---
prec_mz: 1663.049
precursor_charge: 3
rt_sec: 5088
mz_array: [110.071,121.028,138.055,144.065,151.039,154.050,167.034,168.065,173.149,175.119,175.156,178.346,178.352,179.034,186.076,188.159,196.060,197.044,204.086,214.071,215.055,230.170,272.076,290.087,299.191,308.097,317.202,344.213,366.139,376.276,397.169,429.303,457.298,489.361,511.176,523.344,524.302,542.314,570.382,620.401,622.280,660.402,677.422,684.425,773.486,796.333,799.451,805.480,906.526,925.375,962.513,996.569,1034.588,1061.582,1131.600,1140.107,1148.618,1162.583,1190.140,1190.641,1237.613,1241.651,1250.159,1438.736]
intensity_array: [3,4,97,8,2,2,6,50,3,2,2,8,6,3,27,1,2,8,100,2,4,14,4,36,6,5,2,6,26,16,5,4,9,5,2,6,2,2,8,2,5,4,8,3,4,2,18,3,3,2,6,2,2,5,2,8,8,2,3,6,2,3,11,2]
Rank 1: unknown
Observed mass: 4986.125 Da

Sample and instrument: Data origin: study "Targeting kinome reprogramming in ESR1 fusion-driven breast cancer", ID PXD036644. Species listed for the study: Homo sapiens and Mus musculus. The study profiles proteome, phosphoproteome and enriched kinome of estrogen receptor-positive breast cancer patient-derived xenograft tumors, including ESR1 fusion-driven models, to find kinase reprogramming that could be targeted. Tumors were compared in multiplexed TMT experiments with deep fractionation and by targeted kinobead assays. Conditions of this sample: material: patient-derived xenograft tumor; clinical group: ER-positive breast cancer; fraction: 05. Protein digestion was performed with trypsin. The instrument was LTQ Orbitrap, and the fragmentation method was HCD.